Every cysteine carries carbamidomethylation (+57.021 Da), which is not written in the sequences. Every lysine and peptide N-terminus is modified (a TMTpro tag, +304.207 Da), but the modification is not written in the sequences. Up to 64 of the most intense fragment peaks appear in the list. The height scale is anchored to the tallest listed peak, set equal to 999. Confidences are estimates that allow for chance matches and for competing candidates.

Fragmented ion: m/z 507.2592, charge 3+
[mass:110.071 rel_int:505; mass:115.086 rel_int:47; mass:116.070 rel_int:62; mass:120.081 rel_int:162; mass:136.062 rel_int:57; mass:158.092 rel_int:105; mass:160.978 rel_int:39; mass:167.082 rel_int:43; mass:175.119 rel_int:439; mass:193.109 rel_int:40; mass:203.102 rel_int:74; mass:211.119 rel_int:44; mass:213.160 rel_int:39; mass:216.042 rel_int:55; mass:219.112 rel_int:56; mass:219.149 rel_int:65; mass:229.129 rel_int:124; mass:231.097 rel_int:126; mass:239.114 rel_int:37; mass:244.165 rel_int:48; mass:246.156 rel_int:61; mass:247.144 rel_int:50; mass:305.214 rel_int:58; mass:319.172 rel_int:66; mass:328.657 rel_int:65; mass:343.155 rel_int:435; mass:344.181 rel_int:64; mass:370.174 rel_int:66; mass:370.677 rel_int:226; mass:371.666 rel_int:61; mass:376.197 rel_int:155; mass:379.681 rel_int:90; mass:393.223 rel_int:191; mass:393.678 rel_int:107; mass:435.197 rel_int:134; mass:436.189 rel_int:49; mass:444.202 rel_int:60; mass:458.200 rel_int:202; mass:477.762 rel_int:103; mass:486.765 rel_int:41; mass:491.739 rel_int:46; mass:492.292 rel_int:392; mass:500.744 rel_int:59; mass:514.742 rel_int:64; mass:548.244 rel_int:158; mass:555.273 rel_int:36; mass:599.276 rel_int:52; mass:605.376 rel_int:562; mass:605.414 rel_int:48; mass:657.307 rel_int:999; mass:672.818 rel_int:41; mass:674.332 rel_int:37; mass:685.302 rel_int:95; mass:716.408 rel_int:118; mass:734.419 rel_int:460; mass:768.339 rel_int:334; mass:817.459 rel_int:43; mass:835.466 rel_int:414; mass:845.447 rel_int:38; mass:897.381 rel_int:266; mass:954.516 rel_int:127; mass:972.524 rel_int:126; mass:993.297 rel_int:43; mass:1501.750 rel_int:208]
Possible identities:
1. Y[Phospho]HTEIVFAR (0.99)
PTMs: phosphorylation on Y1 | Chemical formula: C61[13C]7H104N15[15N]2O20P | Monoisotopic mass: 1518.7557 Da | Matched intensity: 81% | Protein match: Sodium/potassium-transporting ATPase subunit alpha-1 (Atp1a1, P06685) | Location: 684-692 | Protein's organism: Rattus norvegicus | Measured neutral mass: 1518.756 Da | Residues the ladder does not order: none
Fragment ions: 175.119 (y1); 246.156 (y2); 393.223 (y3); 492.292 (y4); 605.376 (y5); 734.419 (y6); 835.466 (y7); 972.524 (y8); 486.765 (y8^2+); 548.244 (b1); 685.302 (b2); 343.155 (b2^2+); 393.678 (b3^2+); 458.200 (b4^2+); 514.742 (b5^2+); 158.092 (y1-NH3); 229.129 (y2-NH3); 376.197 (y3-NH3); 716.408 (y6-H2O); 817.459 (y7-H2O); 954.516 (y8-H2O); 477.762 (y8-H2O^2+); 768.339 (b3-H2O); 897.381 (b4-H2O); 555.273 (b6-H2O^2+); 657.307 (a2); 203.102 (TE-CO internal); 211.119 (HT-CO internal); 213.160 (IV internal); 219.112 (FA internal); 219.149 (VF-CO internal); 231.097 (TE internal); 239.114 (HT internal); 247.144 (VF internal); 344.181 (TEI internal); 110.071 (immonium H); 120.081 (immonium F); 216.042 (immonium Y(ph)); 305.214 (tag ion)

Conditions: Taxonomy: Rattus norvegicus. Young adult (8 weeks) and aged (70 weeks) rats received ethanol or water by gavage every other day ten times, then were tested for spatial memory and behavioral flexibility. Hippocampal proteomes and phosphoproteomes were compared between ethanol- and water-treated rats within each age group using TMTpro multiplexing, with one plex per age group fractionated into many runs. Conditions of this sample: material: hippocampus; time: young adult (8 weeks old at start); extract: phosphopeptide enrichment; tmt mix: ethanol gavage and water gavage rats; fraction: 3. The digest was prepared with trypsin. Acquisition was done on Q Exactive HF.